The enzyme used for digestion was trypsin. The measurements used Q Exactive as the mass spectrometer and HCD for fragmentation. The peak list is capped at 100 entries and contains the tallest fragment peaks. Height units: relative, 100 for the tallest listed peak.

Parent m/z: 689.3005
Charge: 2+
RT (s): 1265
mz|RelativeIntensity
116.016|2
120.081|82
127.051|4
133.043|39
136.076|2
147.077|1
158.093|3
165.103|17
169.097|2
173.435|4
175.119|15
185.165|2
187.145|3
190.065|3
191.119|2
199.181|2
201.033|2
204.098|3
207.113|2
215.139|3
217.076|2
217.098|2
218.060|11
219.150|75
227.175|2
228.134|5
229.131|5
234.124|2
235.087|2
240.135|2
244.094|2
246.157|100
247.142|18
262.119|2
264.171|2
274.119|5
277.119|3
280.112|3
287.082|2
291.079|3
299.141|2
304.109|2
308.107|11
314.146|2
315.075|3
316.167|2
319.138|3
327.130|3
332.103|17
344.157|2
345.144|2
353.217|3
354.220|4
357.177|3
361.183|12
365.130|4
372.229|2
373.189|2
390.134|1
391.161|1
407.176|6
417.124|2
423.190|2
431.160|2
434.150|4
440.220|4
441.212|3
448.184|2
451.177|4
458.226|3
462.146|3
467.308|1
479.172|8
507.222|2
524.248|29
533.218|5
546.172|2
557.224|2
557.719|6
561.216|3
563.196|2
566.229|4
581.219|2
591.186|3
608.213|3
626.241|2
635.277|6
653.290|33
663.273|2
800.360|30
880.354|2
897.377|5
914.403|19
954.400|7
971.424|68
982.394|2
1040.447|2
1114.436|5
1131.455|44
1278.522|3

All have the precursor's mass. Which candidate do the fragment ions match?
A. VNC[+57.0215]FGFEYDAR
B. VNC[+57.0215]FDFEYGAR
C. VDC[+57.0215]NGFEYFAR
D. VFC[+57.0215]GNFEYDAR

Best fit: D

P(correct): 0.99
Marked peaks: 120.081: imm F | 133.043: imm C(cam) | 136.076: imm Y | 158.093: y1-NH3 | 175.119: y1 | 190.065: int(C[+57.0215]G-CO) | 218.060: int(C[+57.0215]G) | 219.150: a2 | 229.131: b2-H2O | 234.124: int(NF-CO) | 246.157: y2 | 247.142: b2 | 262.119: int(NF) | 277.119: int(FE) | 280.112: int(FC[+57.0215]-CO) | 308.107: int(FC[+57.0215]) | 319.138: int(GNF) | 332.103: int(C[+57.0215]GN) | 344.157: y3-NH3 | 361.183: y3 | 365.130: int(FC[+57.0215]G) | 391.161: int(NFE) | 407.176: b3 | 448.184: int(GNFE) | 479.172: int(FC[+57.0215]GN) | 507.222: y4-NH3 | 524.248: y4 | 557.224: y9-H2O++ | 557.719: y9-NH3++ | 561.216: b5-NH3 | 566.229: y9++ | 635.277: y5-H2O | 653.290: y5 | 800.360: y6 | 897.377: y7-NH3 | 914.403: y7 | 954.400: y8-NH3 | 971.424: y8 | 1114.436: b9-H2O | 1131.455: y9 | 1278.522: y10